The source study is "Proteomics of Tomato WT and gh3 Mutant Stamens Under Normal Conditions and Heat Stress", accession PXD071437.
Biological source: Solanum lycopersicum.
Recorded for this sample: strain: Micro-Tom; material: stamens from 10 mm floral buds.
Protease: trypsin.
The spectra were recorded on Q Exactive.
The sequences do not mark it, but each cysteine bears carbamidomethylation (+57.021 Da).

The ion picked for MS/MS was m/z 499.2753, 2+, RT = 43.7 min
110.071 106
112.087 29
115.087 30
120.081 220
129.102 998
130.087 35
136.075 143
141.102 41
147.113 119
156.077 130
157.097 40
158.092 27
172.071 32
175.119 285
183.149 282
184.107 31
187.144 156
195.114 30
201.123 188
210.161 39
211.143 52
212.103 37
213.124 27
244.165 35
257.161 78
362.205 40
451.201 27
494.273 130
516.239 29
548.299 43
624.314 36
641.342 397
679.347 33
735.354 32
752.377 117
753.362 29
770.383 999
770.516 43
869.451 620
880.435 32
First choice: KVEFGYVR (confident, 99%)
PTMs: none
Formula: C47H72N12O12
Monoisotopic mass: 996.5393 Da
Mass error: -3.2 ppm
Cleavages seen: 5 of 7
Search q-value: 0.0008
Measured neutral mass: 996.536 Da
Stretches of unproven order: G5-V7
Peak annotations:
* 112.09 = imm(R-NH3)
* 120.08 = imm(F)
* 136.08 = imm(Y)
* 158.09 = y1-NH3
* 175.12 = y1
* 210.16 = b2-H2O
* 211.14 = b2-NH3
* 257.16 = y2-NH3
* 494.27 = y4
* 624.31 = y5-NH3
* 641.34 = y5
* 752.38 = y6-H2O
* 753.36 = y6-NH3
* 770.38 = y6
* 869.45 = y7